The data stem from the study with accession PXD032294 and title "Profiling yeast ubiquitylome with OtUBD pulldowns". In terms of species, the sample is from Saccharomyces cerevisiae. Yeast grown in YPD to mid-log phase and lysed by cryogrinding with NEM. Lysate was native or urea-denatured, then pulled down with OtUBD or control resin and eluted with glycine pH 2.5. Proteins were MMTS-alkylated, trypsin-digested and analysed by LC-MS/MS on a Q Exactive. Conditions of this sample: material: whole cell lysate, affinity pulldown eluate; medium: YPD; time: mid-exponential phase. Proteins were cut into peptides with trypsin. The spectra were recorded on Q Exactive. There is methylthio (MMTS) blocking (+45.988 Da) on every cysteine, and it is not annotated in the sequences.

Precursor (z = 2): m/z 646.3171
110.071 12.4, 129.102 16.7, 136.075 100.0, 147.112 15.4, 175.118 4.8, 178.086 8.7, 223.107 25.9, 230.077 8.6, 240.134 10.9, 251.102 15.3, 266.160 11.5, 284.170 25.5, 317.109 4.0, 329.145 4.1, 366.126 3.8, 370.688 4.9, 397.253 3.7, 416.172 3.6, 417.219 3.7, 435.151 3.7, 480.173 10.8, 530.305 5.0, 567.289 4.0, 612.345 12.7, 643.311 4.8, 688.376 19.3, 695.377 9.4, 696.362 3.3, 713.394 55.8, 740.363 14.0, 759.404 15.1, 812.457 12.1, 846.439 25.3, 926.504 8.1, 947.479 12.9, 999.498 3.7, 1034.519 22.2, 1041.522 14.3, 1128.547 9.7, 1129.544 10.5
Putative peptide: YSDNVTNTLHK
Match probability: 0.99
PTMs: none
Calculated monoisotopic mass: 1290.6204 Da
Mass error: -0.6 ppm
Explained intensity: 71%
Bonds covered: 9 of 10
Organism: Saccharomyces cerevisiae
Precursor neutral mass: 1290.620 Da
Stretches of unproven order: N7-T8
Identified fragments:
* 110.071 = imm H
* 129.102 = y1-18
* 136.075 = imm Y
* 147.112 = y1
* 223.107 = a2
* 230.077 = int. DN
* 251.102 = b2
* 266.160 = y2-18
* 284.170 = y2
* 317.109 = int. SDN
* 329.145 = int. DNV
* 366.126 = b3
* 397.253 = y3
* 416.172 = int. SDNV
* 480.173 = b4
* 612.345 = y5
* 695.377 = y6-18
* 696.362 = y6-17
* 713.394 = y6
* 812.457 = y7
* 926.504 = y8
* 1041.522 = y9
* 1128.547 = y10
* 1129.544 = y10 13C